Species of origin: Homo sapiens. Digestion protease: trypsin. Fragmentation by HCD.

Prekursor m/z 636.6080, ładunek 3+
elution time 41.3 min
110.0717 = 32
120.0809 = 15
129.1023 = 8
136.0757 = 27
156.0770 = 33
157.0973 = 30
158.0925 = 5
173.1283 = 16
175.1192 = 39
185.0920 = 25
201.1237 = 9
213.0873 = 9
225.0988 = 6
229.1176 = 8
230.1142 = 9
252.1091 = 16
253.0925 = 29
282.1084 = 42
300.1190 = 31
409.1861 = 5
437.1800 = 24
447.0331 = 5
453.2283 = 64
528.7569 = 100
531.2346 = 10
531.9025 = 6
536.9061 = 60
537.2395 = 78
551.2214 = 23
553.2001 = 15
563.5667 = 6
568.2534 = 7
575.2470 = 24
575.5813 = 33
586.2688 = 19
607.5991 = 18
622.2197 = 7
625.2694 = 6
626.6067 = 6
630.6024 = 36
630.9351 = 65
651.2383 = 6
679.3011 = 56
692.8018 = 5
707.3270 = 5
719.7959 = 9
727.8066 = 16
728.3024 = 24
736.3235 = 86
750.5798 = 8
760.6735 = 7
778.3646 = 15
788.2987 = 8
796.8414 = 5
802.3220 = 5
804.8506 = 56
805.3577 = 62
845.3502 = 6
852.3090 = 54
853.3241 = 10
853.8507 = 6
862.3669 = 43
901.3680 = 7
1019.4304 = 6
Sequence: SPDHNGEDNFARDFMR (confidence 99%)
Calculated mass: 1906.8017 Da; Mass error: +0.3 ppm; Matched intensity: 83%; Neutral mass: 1906.802 Da; Order not shown by the fragments: G6-E7, N9-R12, F14-M15
Ions assigned: 528.76 (y8²⁺); 736.32 (y12²⁺); 537.24 (y13³⁺ 13C); 630.94 (precursor-NH3³⁺); 453.23 (y3); 805.36 (y13²⁺ 13C); 536.91 (y13³⁺); 804.85 (y13²⁺); 679.30 (y11²⁺); 852.31 (b8); 862.37 (y14²⁺); 282.11 (b3-H2O); 175.12 (y1); 630.60 (precursor-H2O³⁺); 575.58 (y14³⁺ 13C); 110.07 (imm H); 300.12 (b3); 157.10 (a2); 253.09 (internal-DH); 185.09 (b2); 575.25 (y14³⁺); 728.30 (b13²⁺); 437.18 (b4); 551.22 (b5); 586.27 (y9²⁺); 607.60 (y15³⁺); 252.11 (internal-HN); 727.81 (y12-NH3²⁺); 778.36 (y6-NH3); 120.08 (imm F); 213.09 (internal-PD); 568.25 (y4); 225.10 (internal-DH-CO); 853.85 (y14-NH3²⁺); 158.09 (y1-NH3); 707.33 (y5-NH3); 409.19 (a4)